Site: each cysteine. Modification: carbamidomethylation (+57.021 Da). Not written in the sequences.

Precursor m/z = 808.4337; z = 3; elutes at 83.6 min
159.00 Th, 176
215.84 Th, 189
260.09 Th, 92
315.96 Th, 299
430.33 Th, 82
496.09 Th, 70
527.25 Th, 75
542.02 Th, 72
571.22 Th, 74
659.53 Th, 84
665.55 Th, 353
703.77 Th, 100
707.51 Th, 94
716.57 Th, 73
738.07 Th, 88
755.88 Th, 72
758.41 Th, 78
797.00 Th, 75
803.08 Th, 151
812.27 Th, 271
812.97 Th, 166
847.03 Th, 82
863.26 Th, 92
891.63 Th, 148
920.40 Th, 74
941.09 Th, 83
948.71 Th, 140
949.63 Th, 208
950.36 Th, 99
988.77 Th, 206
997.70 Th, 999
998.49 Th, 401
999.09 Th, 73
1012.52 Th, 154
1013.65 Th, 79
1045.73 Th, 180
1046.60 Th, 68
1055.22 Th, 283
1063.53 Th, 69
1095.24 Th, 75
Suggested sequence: WENPDGTPLTGDKPTISLQLLK
Match probability: 90%
Runners-up: -
PTMs: none | Formula: C109H175N27O35 | Error: +2.0 ppm | Bonds covered: 9 of 21 | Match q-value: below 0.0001 | Protein match: LPXTG-motif cell wall anchor domain protein (HMPREF0389_01750, E8RK80) | Protein positions: 436-457 | Taxon: Filifactor alocis | Observed mass: 2422.279 Da | Order not shown by the fragments: W1-E2, P8-L9, T10-K13, P14-L20, L21-K22
Ion assignments: 260.09 = y2; 1012.52 = y9; 707.51 = y13++; 812.27 = y15++; 542.02 = y15+++; 863.26 = y16++; 891.63 = y17++; 948.71 = y18++; 997.70 = y19++; 665.55 = y19+++; 315.96 = b2; 430.33 = b3; 527.25 = b4; 1045.73 = y20-H2O++; 159.00 = imm(W); 1013.65 = y9 isotope

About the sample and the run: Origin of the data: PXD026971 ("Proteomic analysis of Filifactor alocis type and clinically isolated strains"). Organism of origin: Filifactor alocis. The sample: material: cells; medium: fastidious anaerobe agar; time: 3 days; extract: tryptic digest (PreOmics iST). The proteins were cleaved with trypsin. Fragmentation was carried out by HCD, with Orbitrap Fusion as the instrument. Fragment tolerance: 0.5 m/z.